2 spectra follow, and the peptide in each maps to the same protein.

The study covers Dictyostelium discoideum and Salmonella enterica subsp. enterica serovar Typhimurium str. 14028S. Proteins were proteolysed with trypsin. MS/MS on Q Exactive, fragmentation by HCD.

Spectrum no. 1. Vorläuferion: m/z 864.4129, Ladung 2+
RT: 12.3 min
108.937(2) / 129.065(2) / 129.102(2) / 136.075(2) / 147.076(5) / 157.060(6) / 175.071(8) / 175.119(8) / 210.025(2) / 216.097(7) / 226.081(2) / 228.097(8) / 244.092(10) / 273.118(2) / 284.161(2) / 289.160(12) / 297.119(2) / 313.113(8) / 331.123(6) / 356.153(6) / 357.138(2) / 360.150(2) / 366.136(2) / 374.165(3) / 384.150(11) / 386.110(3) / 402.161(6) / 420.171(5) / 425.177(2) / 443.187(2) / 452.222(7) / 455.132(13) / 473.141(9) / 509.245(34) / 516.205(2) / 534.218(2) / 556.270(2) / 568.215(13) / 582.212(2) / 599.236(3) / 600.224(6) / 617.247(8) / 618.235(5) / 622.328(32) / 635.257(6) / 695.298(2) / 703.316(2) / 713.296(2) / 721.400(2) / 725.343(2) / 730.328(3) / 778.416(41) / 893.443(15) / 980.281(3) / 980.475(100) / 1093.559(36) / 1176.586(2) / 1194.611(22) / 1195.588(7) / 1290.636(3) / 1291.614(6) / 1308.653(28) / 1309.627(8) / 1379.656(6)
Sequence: SSSSANTISDGVLGYNR
Certainty: 99%
Ion assignments: {"y1": 175.119, "y2": 289.160, "y3": 452.222, "y4": 509.245, "y5": 622.328, "y6": 721.400, "y7": 778.416, "y8": 893.443, "y9": 980.475, "y10": 1093.559, "y11": 1194.611, "y12": 1308.653, "b2": 175.071, "b5": 420.171, "b6": 534.218, "b7": 635.257, "y11-H2O": 1176.586, "y12-H2O": 1290.636, "y12-NH3": 1291.614, "y14-NH3 2+": 725.343, "b2-H2O": 157.060, "b3-H2O": 244.092, "b4-H2O": 331.123, "b5-H2O": 402.161, "b6-H2O": 516.205, "b7-H2O": 617.247, "b7-NH3": 618.235, "b8-H2O": 730.328, "a2": 147.076, "internal NT": 216.097, "internal SAN": 273.118, "internal SSAN": 360.150, "internal SANT": 374.165, "immonium Y": 136.075}

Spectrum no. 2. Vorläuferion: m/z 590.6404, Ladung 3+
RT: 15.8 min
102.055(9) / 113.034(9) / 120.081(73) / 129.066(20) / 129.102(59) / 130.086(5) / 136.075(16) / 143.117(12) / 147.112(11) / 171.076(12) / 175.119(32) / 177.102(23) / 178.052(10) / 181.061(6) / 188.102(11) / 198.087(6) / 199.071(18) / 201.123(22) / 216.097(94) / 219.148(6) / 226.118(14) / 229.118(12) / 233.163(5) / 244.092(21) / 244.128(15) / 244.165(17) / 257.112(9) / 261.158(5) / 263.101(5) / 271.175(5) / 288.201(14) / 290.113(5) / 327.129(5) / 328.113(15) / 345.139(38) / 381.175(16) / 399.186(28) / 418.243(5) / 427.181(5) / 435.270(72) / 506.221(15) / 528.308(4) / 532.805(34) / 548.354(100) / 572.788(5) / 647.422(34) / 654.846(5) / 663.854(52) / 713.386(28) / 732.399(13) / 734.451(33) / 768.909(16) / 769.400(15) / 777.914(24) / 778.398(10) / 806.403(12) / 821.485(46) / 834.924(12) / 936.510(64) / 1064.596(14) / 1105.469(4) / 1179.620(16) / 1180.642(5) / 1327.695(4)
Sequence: TNEVFDKDSSVIFLR
Certainty: 99%
Ion assignments: {"y1": 175.119, "y2": 288.201, "y3": 435.270, "y4": 548.354, "y5": 647.422, "y6": 734.451, "y7": 821.485, "y8": 936.510, "y9": 1064.596, "y9 2+": 532.805, "y10": 1179.620, "y11 2+": 663.854, "y12 2+": 713.386, "y13 2+": 777.914, "y14 2+": 834.924, "b2": 216.097, "b3": 345.139, "y2-NH3": 271.175, "y3-NH3": 418.243, "y11-H2O 2+": 654.846, "y13-H2O 2+": 768.909, "y13-NH3 2+": 769.400, "b2-H2O": 198.087, "b2-NH3": 199.071, "b3-H2O": 327.129, "b3-NH3": 328.113, "b4-NH3": 427.181, "b10-H2O": 1105.469, "a2": 188.102, "internal EV-CO": 201.123, "internal EV": 229.118, "internal IF-CO": 233.163, "internal NE": 244.092, "internal DK": 244.128, "internal IF": 261.158, "internal FD": 263.101, "internal FDKD": 506.221, "immonium E": 102.055, "immonium F": 120.081}

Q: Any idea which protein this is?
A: EGF-like domain-containing protein (DDB_G0270488, Q55E77, Dictyostelium discoideum).